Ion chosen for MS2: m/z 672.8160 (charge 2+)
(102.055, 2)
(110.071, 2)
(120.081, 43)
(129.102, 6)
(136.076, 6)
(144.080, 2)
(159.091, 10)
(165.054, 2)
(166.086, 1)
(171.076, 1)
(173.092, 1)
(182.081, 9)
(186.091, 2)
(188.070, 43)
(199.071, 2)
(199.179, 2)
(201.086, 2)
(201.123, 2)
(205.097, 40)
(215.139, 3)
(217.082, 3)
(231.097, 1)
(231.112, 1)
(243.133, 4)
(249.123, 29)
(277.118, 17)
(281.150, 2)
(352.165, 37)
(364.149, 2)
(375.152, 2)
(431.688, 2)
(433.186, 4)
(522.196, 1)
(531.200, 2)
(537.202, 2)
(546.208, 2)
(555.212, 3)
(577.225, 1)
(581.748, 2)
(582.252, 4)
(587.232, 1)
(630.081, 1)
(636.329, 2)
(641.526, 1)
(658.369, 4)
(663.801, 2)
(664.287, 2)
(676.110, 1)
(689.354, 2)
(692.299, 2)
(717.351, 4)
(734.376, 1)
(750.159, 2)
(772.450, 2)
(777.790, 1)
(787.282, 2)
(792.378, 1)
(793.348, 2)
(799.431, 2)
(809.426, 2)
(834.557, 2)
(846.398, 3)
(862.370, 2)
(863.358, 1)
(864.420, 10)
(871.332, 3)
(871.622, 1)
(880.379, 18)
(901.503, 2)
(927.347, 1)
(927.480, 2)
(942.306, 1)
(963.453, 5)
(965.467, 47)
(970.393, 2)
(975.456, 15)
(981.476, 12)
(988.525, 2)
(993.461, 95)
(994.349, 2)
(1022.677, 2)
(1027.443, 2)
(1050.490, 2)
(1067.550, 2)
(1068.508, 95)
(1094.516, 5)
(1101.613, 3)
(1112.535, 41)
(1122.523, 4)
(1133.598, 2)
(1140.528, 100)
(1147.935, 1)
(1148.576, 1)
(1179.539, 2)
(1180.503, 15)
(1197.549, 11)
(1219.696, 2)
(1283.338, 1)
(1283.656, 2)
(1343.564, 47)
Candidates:
* FESGDRTSIFW | 0.99
Mods: none
Molecular formula: C62H85N15O19
Precursor mass error: +2.1 ppm
Explained intensity: 71%
Bonds covered: 9 of 10
Protein match: Eukaryotic translation initiation factor 3 subunit B (EIF3B, P55884)
Location: 310-320
Labelled peaks: y1 at 205.097; y2 at 352.165; y6 at 809.426; y8 at 981.476; y9 at 1068.508; y10 at 1197.549; b2 at 277.118; b3 at 364.149; b6 at 692.299; b7 at 793.348; b8 at 880.379; b9 at 993.461; b10 at 1140.528; y9-H2O at 1050.490; y10-H2O at 1179.539; b8-H2O at 862.370; b8-NH3 at 863.358; b8-H2O(2+) at 431.688; b9-H2O at 975.456; b10-H2O at 1122.523; a2 at 249.123; a9 at 965.467; a10 at 1112.535; prec-H2O(2+) at 663.801; int(ES-H2O) at 199.071; int(SI) at 201.123; int(ES) at 217.082; E immonium at 102.055; F immonium at 120.081; W immonium at 159.091

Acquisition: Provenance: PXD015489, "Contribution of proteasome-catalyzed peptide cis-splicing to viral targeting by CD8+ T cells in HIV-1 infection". The sample was prepared from Homo sapiens. Experimental condition: strain: C8166; material: T cell line cells; treatment: uninfected; extract: HLA class I-bound peptides (W6/32 immunoprecipitation). Data were acquired on peptides that had not been treated with a protease. MS used: Orbitrap Fusion Lumos.